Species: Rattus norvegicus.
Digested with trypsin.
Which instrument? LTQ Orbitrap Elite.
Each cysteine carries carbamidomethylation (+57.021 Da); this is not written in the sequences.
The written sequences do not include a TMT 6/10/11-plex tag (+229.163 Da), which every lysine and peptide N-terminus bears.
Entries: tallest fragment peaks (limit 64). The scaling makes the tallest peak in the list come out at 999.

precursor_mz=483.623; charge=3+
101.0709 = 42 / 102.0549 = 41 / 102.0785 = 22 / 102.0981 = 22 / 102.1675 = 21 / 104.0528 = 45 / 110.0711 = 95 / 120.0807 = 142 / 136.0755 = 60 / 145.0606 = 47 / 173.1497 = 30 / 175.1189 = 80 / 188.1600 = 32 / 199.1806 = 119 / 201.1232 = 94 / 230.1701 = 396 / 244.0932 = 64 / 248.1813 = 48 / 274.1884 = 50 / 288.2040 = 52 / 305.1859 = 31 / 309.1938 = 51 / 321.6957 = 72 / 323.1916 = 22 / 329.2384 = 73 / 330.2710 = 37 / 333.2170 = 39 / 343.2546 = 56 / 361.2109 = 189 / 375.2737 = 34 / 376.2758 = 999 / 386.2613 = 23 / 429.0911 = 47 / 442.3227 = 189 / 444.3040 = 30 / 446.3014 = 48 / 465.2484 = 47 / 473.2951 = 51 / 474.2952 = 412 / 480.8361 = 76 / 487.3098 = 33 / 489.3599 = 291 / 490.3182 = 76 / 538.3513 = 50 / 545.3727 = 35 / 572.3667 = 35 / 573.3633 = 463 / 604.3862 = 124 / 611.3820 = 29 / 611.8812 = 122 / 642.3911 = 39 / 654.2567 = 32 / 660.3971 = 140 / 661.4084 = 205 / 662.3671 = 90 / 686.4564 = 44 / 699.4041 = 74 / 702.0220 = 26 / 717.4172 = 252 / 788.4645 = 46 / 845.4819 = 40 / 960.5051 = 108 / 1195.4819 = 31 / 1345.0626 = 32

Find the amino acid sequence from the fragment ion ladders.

Precursor at m/z 483.623 and 3+, hence neutral mass 1447.847 Da.

Beginning at water plus a proton (19.018), read the y ions from the C-terminus:
y1 376.2758: +357.2580 = K(+229.16)
y2 489.3599: +113.0841 = L/I
y3 604.3862: +115.0263 = D
y4 661.4084: +57.0222 = G
Remainder from the last y ion to MH+: 787.45 = a gap, not read here

b ladder, read from the N-terminal end, beginning with a proton (1.007):
b1 361.2109: +360.2036 = M with the terminal +229.16
b2 474.2952: +113.0843 = L/I
b3 573.3633: +99.0681 = V
b4 660.3971: +87.0338 = S
b5 717.4172: +57.0201 = G
b? 845.4819: +128.0647 = tentatively Q, or A + G, order unknown
b? 960.5051: +115.0232 = D
Gap from the last b ion to MH+ - H2O: 470.34 = tentatively K(+229.16) + L/I, order unknown

b 717.4172 plus y 661.4084 differs from the neutral mass plus two protons by 71.04 = A

Peptide matched to the spectrum: MLVSGAGDIK, computed mass 1447.847 Da. Caveat: nothing in these steps tells L from I.

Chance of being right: 99%
Labelled peaks:
y1	376.2758
y2	489.3599
y3	604.3862
y4	661.4084
b1	361.2109
b2	474.2952
b3	573.3633
b4	660.3971
b5	717.4172
b7	845.4819
b8	960.5051
b4-H2O	642.3911
b5-H2O	699.4041
a1	333.2170
a2	446.3014
a3	545.3727
internal-SG	145.0606
internal-AGD	244.0932
M immonium	104.0528
intact tag	230.1701